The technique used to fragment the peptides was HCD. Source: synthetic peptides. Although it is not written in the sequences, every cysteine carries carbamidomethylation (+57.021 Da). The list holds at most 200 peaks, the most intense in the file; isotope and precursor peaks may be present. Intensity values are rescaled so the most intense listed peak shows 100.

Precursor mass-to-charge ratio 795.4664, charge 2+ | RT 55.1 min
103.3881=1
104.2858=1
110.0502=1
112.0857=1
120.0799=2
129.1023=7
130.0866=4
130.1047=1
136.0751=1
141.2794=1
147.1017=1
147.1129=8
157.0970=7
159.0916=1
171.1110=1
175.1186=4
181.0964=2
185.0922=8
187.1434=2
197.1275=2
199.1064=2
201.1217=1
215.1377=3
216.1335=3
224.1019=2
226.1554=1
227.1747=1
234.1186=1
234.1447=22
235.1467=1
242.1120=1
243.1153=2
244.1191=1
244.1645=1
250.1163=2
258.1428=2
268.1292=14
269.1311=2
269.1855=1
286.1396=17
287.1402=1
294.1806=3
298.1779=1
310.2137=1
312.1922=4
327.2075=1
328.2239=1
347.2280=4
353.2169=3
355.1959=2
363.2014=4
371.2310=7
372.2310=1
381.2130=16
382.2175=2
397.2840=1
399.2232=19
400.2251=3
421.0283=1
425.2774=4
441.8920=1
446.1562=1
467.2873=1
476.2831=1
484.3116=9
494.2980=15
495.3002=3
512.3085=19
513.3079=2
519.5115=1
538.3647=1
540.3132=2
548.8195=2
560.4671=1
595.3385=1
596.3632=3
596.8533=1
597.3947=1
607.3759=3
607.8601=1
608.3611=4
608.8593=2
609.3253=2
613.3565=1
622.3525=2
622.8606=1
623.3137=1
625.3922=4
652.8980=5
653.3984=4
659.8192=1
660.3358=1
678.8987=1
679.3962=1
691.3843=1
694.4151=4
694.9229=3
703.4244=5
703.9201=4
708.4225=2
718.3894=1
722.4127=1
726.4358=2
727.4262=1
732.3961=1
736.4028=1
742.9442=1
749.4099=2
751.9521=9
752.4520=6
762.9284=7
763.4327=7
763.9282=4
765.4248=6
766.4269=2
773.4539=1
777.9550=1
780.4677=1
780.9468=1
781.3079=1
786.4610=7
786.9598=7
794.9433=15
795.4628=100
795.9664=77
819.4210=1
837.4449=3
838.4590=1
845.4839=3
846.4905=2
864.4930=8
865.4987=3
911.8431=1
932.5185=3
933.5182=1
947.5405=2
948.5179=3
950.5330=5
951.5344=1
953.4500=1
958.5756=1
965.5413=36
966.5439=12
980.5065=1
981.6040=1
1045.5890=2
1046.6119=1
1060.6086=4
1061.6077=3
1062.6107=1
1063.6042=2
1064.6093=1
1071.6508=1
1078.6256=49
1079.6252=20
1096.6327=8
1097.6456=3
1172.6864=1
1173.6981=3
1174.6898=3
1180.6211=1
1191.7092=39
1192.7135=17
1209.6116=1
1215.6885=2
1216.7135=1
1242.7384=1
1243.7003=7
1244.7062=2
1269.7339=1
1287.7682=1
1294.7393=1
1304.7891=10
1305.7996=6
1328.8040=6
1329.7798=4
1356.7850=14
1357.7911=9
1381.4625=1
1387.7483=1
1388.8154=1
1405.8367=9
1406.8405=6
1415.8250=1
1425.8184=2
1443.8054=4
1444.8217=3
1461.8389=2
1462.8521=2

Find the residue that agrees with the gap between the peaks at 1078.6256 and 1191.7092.
The peaks are 113.0836 apart, matching leucine or isoleucine (L/I) with residue mass 113.0841.

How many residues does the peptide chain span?
It has 14 residues.

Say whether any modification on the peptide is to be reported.
The answer is no.

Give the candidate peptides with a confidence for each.
SPTLLITVRDFLSK [very high, 99%]

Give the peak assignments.
parent++ 795.4628, parent++ isotope 795.9664, y9 1078.6256, y10 1191.7092, y8 965.5413, y2 234.1447, y9 isotope 1079.6252, b5 512.3085, b4 399.2232, y10 isotope 1192.7135, b3 286.1396, b4-H2O 381.2130, y4 494.2980, b3-H2O 268.1292, b12 1356.7850, y8 isotope 966.5439, y11 1304.7891, a5 484.3116, y13++ 751.9521, b12 isotope 1357.7911, y12 1405.8367, b10 1096.6327, y7 864.4930, b2 185.0922, y1 147.1129, y1-H2O 129.1023, a2 157.0970, a4 371.2310, b11 1243.7003, parent-H2O++ 786.4610, parent-H2O++ isotope 786.9598, y12 isotope 1406.8405, y13++ isotope 752.4520, y11 isotope 1305.7996, y6 765.4248, y12++ 703.4244, y11++ 652.8980, y3 347.2280, y11++ isotope 653.3984, int(PTL) 312.1922, b6 625.3922, b13 1443.8054, y12-H2O++ 694.4151, y1-NH3 130.0866, y9-H2O 1060.6086, y12++ isotope 703.9201, int(PTLL) 425.2774, y10++ 596.3632, b10 isotope 1097.6456, y4 isotope 495.3002, y12-H2O++ isotope 694.9229, y10-H2O 1173.6981, int(PTL-H2O) 294.1806, y8-NH3 948.5179, y7 isotope 865.4987, int(TL) 215.1377, y2-H2O 216.1335, b4 isotope 400.2251, y9-H2O isotope 1061.6077, b6-H2O 607.3759, y8-H2O 947.5405, b11 isotope 1244.7062, y5 609.3253, b10++ 548.8195, int(PT) 199.1064, imm. F 120.0799, y6 isotope 766.4269, int(TL-CO) 187.1434, b10-NH3++ 540.3132, b11++ 622.3525, b7 726.4358, int(PT-H2O) 181.0964, b4-H2O isotope 382.2175, b13-H2O 1425.8184, a3 258.1428, int(TL-H2O) 197.1275, b7-H2O 708.4225, b5 isotope 513.3079, b3-H2O isotope 269.1311, b9 981.6040, a13 1415.8250, int(TLL) 328.2239, b3 isotope 287.1402, int(TV) 201.1217, y2 isotope 235.1467, y4-H2O 476.2831, int(TLL-H2O) 310.2137, a6 597.3947, y12-NH3 1388.8154, y11-NH3 1287.7682, int(LL) 227.1747, b12++ isotope 679.3962, a4 isotope 372.2310, b12++ 678.8987, y13-H2O++ 742.9442, y9-H2O 2nd isotope 1062.6107, int(PT-CO) 171.1110, b13++ 722.4127, b11-H2O++ 613.3565, y1-H2O isotope 130.1047, imm. R-NH3 112.0857